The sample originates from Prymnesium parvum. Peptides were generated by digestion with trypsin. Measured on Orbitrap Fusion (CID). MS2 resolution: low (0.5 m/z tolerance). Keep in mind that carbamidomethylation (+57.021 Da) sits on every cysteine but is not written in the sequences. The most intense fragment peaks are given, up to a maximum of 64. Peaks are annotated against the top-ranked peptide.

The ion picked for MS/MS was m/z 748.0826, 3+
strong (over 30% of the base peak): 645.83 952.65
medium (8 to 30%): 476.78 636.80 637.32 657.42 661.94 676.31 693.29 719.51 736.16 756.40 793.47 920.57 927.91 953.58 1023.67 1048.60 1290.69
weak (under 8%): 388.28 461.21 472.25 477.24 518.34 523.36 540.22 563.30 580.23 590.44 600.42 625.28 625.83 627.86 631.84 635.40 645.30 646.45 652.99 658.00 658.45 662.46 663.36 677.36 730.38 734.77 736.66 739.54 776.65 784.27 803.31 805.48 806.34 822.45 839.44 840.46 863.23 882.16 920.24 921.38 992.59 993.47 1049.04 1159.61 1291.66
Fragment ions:
- y3, 388.28
- y9²⁺, 476.78
- y5, 600.42
- b6, 635.40
- b13-H2O²⁺, 636.80
- b13²⁺, 645.83
- y6, 657.42
- y13²⁺, 661.94
- y14²⁺, 719.51
- y7-NH3, 739.54
- y7, 756.40
- b16²⁺, 793.47
- b8, 805.48
- b9, 920.57
- b9 iso1, 921.38
- b19²⁺, 927.91
- y9, 952.65
- y9 iso1, 953.58
- y10, 1023.67
- b13, 1290.69
- b13 iso1, 1291.66
What it could be:
  EHAPSLGIDPTTAPVVGLVLQK	very strong
Mods: none
Elemental formula: C101H168N26O31
Precursor error: -4.9 ppm
Share of listed intensity explained: 60%
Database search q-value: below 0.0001
Organism: Prymnesium parvum